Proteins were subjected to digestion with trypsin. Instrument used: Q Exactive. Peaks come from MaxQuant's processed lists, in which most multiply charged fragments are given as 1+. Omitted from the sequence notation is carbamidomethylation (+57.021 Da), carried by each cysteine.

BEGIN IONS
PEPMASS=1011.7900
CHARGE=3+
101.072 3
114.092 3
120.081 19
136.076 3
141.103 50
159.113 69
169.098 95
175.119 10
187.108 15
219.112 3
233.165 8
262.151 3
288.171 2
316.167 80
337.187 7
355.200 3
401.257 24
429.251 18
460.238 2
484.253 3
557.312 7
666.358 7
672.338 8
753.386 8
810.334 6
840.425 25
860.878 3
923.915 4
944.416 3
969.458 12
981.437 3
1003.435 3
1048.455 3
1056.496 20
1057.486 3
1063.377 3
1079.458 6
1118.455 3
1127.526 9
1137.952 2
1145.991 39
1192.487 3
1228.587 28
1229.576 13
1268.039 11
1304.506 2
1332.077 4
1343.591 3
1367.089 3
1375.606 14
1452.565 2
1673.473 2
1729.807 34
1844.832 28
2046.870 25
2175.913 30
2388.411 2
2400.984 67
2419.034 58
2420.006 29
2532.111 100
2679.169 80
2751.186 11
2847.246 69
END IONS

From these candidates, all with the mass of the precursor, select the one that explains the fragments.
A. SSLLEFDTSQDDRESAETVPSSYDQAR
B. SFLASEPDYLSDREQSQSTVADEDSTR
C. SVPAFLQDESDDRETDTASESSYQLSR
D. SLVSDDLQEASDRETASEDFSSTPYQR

Answer C: SVPAFLQDESDDRETDTASESSYQLSR.

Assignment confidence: 99%
Fragment ions: 2532.111 = y22+ | 169.098 = b2-H2O+ | 2679.169 = y23+ | 316.167 = internal PAF | 159.113 = a2+ | 2847.246 = y25+ | 2400.984 = y21-H2O+ | 2419.034 = y21+ | 1145.991 = y20++ | 1729.807 = y15+ | 2175.913 = y19+ | 1844.832 = y16+ | 1228.587 = y11+ | 840.425 = y7+ | 2046.870 = y18+ | 1056.496 = y9+ | 120.081 = imm F | 429.251 = internal PAFL | 187.108 = b2+ | 1375.606 = y24++ | 969.458 = y8+ | 175.119 = y1+ | 1127.526 = y10+ | 753.386 = y6+ | 672.338 = internal PAFLQD | 666.358 = y5+ | 557.312 = internal PAFLQ | 337.187 = b4-H2O+ | 1079.458 = y19-H2O++ | 1057.486 = b10-NH3+ | 262.151 = y2+ | 1343.591 = y12+ | 101.072 = imm Q | 219.112 = internal AF | 355.200 = b4+ | 484.253 = b5-H2O+ | 1367.089 = y24-NH3++ | 136.076 = imm Y